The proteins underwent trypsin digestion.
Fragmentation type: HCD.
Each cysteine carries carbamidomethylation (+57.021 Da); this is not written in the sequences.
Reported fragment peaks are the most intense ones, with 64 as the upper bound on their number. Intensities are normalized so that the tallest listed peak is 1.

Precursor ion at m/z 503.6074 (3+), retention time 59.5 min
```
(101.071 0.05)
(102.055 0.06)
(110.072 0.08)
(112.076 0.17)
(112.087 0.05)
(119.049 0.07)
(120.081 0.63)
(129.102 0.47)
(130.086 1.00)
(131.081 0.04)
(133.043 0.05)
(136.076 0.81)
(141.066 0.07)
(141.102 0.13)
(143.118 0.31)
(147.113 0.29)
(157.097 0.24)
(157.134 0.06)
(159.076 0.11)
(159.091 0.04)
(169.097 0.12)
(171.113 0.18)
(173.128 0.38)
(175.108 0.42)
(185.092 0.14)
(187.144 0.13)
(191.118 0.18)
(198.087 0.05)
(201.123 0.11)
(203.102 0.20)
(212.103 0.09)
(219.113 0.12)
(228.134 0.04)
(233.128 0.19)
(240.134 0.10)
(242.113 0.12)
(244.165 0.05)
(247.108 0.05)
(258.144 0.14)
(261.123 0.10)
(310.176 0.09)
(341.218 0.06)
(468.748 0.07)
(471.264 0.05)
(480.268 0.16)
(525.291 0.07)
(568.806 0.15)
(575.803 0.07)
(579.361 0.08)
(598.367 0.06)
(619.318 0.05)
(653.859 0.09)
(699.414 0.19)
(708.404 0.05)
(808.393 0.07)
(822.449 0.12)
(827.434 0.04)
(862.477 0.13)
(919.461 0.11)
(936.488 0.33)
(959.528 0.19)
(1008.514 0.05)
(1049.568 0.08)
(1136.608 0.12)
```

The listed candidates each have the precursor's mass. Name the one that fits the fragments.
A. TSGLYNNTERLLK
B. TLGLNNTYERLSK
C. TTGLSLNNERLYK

The answer is C. b and y ions with a match: 3 for A, 1 for B and 13 for C.

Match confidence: 0.99
Ion assignments: 147.113: y1; 310.176: y2; 579.361: y4; 708.404: y5; 822.449: y6; 936.488: y7; 468.748: y7++; 1049.568: y8; 525.291: y8++; 1136.608: y9; 568.806: y9++; 653.859: y11++; 203.102: b2; 129.102: y1-H2O; 130.086: y1-NH3; 919.461: y7-NH3; 185.092: b2-H2O; 242.113: b3-H2O; 175.108: a2; 131.081: int(TG-CO); 141.066: int(TG-H2O); 143.118: int(GL-CO); 159.076: int(TG); 171.113: int(GL); 173.128: int(LS-CO); 201.123: int(LS); 228.134: int(LN); 240.134: int(GLS-H2O); 258.144: int(GLS); 102.055: imm(E); 112.087: imm(R-NH3); 136.076: imm(Y)